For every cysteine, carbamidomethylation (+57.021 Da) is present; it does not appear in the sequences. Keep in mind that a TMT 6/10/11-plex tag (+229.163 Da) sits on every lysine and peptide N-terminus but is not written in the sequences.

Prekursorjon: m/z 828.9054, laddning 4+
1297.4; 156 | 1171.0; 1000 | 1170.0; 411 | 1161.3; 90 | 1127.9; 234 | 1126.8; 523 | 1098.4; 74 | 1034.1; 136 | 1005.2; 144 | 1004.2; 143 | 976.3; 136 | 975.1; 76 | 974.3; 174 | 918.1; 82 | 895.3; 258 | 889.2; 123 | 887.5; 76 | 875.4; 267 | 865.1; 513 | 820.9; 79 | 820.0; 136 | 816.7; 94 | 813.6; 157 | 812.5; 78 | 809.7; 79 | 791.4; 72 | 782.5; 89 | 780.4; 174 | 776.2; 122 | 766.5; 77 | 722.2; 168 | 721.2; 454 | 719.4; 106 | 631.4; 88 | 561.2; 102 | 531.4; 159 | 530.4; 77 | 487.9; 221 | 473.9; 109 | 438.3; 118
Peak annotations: 530.4 is y(4), 631.4 is y(5), 887.5 is y(8), 719.4 is y(13)²⁺, 776.2 is y(14)²⁺, 889.2 is y(16)²⁺, 976.3 is y(18)²⁺, 1098.4 is y(20)²⁺, 1126.8 is y(21)²⁺, 1170.0 is y(22)²⁺, 561.2 is b(3), 721.2 is b(4), 875.4 is b(6), 438.3 is b(6)²⁺, 531.4 is b(8)²⁺, 812.5 is y(7)-H2O, 974.3 is b(7) or b(17)²⁺, 722.2 is b(4) isotope
Peptide call: EAMCPGVSGEDSSLLLATQVEGQATNLQR with a sodium ion in place of a proton (+21.982 Da); the site is not settled
Est. probability: 0.40
Precursor neutral mass: 3311.592 Da

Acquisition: This one is from Homo sapiens. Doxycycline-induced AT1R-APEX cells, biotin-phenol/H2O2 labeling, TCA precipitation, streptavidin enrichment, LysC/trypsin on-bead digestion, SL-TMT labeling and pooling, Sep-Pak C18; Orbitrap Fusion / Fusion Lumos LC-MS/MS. Sample details: material: cells (streptavidin-enriched proximity-labeled proteins); genotype: doxycycline-inducible AT1R-APEX overexpression; extract: biotin-streptavidin enrichment; method: TMT multiplexed labeling, Orbitrap. Protease used: trypsin. The technique used to fragment the peptides was CID. Low-resolution MS/MS; allow 0.5 m/z on fragment masses.